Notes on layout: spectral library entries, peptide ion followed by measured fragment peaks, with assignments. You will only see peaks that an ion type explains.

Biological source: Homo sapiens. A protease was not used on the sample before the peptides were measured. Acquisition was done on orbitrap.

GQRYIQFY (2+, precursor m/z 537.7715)
120.081 999 imm(F)
136.076 508 imm(Y)
182.081 341 y1
186.087 47 b2
309.673 24 b5^2
325.163 39 b3-17
329.150 87 y2
342.188 152 b3
488.226 52 b4-17
505.252 148 b4
590.341 196 a5
601.309 27 b5-17
618.335 167 b5
718.399 293 a6
746.394 357 b6
Confidence in the match: almost certain

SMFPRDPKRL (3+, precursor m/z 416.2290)
112.087 50 imm(R-17)
120.081 457 imm(F)
191.085 278 a2
200.139 35 y3-17^2
219.080 60 b2
288.203 61 y2
369.187 80 int. PRD
399.271 46 y3-17
432.757 118 y7-17^2
506.291 69 y8-17^2
513.350 999 y4
514.804 401 y8^2
516.256 295 int. FPRD
580.324 112 y9^2
594.335 36 int. PRDPK
619.301 61 b5
628.374 42 y5
734.329 357 b6
864.504 50 y7-17
881.530 301 y7
Confidence in the match: almost certain

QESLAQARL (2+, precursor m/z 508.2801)
132.102 114 y1
240.098 176 b2-18
241.082 109 b2-17
258.109 57 b2
271.177 57 y2-17
288.204 40 y2
313.187 26 int. LAQ
327.130 85 b3-18
328.114 96 b3-17
342.214 45 y3-17
345.141 48 b3
359.240 118 y3
427.240 34 int. AQAR
433.728 71 b8-18^2
440.214 37 b4-18
470.274 52 y4-17
487.299 270 y4
499.273 173 precursor-18^2
511.250 30 b5-18
558.336 999 y5
671.419 177 y6
758.451 914 y7
884.456 274 b8
887.493 88 y8
Confidence in the match: almost certain